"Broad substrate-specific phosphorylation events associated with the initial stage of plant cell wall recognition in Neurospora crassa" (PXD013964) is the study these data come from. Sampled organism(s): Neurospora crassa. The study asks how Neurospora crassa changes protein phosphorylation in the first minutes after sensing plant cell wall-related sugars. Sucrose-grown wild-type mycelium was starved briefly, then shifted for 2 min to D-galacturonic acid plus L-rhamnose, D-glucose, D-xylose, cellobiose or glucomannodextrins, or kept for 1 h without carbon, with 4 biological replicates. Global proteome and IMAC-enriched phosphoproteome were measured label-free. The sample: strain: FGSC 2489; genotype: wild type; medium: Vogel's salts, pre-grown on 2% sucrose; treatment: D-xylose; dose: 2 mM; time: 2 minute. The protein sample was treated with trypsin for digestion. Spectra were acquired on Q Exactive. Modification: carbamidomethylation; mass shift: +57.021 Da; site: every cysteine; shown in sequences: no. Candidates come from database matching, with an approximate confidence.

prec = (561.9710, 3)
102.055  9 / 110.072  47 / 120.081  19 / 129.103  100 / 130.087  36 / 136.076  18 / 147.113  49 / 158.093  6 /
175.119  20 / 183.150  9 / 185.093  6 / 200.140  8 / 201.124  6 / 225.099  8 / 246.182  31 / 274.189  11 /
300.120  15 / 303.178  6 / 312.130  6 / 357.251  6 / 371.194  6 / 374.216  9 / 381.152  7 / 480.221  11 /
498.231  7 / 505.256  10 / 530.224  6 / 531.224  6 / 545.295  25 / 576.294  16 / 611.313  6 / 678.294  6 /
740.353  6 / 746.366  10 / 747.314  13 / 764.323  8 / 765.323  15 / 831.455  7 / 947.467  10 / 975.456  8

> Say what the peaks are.
* 147.113 = y1 +K
* 246.182 = y2 +V
* 545.295 = y5 +PSD
* 831.455 = y8 +SAK
* 312.130 = b3 +SSH
* 498.231 = b5 +SV
* 611.313 = b6 +L
* 740.353 = b7 +E
* 129.103 = y1-H2O
* 130.087 = y1-NH3
* 381.152 = b4-H2O
* 480.221 = b5-H2O
* 300.120 = internal-PSD
* 102.055 = imm(E)
* 110.072 = imm(H)

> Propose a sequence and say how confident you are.
SSHSVLELSAKPSDVK (firm)

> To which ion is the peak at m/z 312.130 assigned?
The signal at m/z 312.130 corresponds to b3, namely the first 3 residues (SSH), charge 1+.